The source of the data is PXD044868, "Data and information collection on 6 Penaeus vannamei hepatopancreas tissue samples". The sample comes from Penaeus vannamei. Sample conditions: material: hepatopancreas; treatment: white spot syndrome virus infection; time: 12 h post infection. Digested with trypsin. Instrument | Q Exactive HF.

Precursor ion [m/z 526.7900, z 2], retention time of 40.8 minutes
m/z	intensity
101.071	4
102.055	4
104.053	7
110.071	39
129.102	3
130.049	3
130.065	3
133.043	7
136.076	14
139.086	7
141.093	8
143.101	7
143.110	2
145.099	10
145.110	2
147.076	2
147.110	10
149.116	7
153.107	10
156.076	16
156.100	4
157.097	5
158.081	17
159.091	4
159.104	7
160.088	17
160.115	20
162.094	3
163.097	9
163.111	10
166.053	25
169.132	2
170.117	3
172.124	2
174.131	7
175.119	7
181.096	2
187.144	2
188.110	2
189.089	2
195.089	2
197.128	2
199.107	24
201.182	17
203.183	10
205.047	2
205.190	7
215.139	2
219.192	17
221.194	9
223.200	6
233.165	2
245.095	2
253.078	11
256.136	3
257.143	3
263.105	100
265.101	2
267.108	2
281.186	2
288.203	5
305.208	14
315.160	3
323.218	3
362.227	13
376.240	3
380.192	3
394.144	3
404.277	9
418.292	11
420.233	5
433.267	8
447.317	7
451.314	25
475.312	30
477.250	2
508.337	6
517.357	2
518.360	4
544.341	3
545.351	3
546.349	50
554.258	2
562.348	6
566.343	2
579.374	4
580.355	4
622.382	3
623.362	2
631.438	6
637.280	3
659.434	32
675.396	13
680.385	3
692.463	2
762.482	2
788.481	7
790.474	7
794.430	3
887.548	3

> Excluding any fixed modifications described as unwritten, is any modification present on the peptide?
Reportable modification: yes; an iTRAQ 8-plex tag on the N-terminus and oxidation on M7.

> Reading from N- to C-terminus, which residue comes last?
Methionine, M.

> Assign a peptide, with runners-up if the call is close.
[+304.2054]-GIAIMPM[+15.9949]
Chance of being right: 95%

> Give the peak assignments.
166.05 y1 +M[+15.9949] | 263.11 y2 +P | 394.14 y3 +M | 362.23 b1 +[+304.2054]-G | 475.31 b2 +I | 546.35 b3 +A | 659.43 b4 +I | 790.47 b5 +M | 887.55 b6 +P | 102.06 y1-CH4SO | 199.11 y2-CH4SO | 245.10 y2-H2O | 447.32 a2 | 518.36 a3 | 631.44 a4 | 762.48 a5 | 104.05 immonium M | 305.21 cleaved tag

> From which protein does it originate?
Xanthine dehydrogenase (C7M84_013571, A0A3R7NW33), residues 948 to 954.